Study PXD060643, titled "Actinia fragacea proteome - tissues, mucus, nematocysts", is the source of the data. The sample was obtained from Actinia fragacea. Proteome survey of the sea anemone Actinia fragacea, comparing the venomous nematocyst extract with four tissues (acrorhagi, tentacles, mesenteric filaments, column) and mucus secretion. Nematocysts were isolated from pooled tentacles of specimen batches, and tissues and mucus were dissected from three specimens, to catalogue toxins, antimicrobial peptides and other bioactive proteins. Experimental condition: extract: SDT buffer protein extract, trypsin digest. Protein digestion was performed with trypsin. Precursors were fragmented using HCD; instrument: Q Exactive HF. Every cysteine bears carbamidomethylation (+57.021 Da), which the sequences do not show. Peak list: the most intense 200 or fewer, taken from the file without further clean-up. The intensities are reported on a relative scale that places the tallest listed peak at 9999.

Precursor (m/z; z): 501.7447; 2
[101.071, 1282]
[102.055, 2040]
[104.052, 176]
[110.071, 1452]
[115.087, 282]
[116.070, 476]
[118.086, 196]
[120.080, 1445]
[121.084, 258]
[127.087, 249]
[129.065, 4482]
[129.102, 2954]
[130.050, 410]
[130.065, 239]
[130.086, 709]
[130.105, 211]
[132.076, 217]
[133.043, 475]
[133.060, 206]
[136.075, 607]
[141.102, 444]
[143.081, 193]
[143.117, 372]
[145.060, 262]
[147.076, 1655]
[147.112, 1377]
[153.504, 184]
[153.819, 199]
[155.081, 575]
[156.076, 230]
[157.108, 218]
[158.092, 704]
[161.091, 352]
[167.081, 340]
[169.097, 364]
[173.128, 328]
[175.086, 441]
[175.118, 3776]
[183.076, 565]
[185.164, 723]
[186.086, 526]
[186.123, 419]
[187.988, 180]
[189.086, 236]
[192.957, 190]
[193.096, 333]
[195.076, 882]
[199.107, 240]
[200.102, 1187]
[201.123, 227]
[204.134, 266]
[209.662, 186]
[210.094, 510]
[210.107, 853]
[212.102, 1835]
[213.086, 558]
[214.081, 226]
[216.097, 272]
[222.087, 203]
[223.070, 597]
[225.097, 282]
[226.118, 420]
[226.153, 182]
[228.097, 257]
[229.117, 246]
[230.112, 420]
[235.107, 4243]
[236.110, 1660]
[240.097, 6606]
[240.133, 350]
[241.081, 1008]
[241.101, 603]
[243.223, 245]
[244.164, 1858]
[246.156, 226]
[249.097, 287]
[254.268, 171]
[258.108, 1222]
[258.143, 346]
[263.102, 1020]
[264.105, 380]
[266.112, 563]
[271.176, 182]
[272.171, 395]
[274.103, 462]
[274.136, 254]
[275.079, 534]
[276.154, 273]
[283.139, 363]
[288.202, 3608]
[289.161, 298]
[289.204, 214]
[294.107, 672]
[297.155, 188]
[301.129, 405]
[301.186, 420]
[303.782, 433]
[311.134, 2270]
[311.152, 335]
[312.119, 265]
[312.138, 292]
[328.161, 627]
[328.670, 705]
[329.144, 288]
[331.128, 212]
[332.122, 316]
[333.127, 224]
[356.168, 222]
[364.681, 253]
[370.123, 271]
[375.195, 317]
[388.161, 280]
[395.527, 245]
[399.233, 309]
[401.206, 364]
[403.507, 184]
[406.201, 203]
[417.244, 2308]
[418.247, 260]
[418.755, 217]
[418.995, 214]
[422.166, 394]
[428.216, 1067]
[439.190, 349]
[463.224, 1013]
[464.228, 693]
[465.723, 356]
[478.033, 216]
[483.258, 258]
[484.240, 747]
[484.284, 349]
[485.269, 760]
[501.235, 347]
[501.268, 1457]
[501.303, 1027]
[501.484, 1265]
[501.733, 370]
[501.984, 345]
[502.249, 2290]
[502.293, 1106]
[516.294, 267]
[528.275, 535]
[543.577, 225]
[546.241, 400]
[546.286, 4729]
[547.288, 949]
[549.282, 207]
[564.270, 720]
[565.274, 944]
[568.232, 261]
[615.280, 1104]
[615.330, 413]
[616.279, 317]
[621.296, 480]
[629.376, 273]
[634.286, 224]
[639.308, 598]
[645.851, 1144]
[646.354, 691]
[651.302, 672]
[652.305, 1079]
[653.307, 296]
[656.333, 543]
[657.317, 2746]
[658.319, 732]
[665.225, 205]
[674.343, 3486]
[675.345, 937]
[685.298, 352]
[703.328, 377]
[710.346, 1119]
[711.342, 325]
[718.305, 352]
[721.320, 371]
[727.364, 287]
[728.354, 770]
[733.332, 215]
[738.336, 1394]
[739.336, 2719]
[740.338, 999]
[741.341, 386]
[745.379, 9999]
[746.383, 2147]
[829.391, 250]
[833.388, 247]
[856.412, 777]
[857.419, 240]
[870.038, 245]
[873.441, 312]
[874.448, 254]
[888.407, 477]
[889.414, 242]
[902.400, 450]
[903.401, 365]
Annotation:
  175.118 y(1)
  288.202 y(2)
  417.244 y(3)
  546.286 y(4)
  674.343 y(5)
  745.379 y(6)
  873.441 y(7)
  258.108 b(2)
  329.144 b(3)
  157.108 y(1)-H2O
  158.092 y(1)-NH3
  271.176 y(2)-NH3
  399.233 y(3)-H2O
  528.275 y(4)-H2O
  656.333 y(5)-H2O
  657.317 y(5)-NH3
  328.670 y(5)-H2O++
  727.364 y(6)-H2O
  728.354 y(6)-NH3
  364.681 y(6)-NH3++
  856.412 y(7)-NH3
  428.216 y(7)-H2O++
  240.097 b(2)-H2O
  241.081 b(2)-NH3
  311.134 b(3)-H2O
  312.119 b(3)-NH3
  439.190 b(4)-H2O
  568.232 b(5)-H2O
  102.055 a(1)
  230.112 a(2)
  200.102 internal-QA
  328.161 internal-QAQ
  101.071 Imm-Q
  241.101 b(2)-H2O isotope
  289.204 y(2) isotope
  312.138 b(3)-H2O isotope
  418.247 y(3) isotope
  547.288 y(4) isotope
  658.319 y(5)-NH3 isotope
  675.345 y(5) isotope
  746.383 y(6) isotope
  857.419 y(7)-NH3 isotope
  874.448 y(7) isotope
Peptide call: EQAQEELR (confidence 99%)
PTMs: none | Share of listed intensity explained: 41% | Cleavages seen: 7 of 7 | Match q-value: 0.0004 | Source protein: Synaptojanin-2-binding protein-like (LOC116296833, A0A6P8HZF0) | Residues: 70-77 | Precursor neutral mass: 1001.475 Da
Probable second peptide in the scan: DFSSTGSSGR (2+), giving b(2) 263.102, y(4) 406.201, y(5) 463.224, y(6) 564.270, y(7) 651.302, y(8) 738.336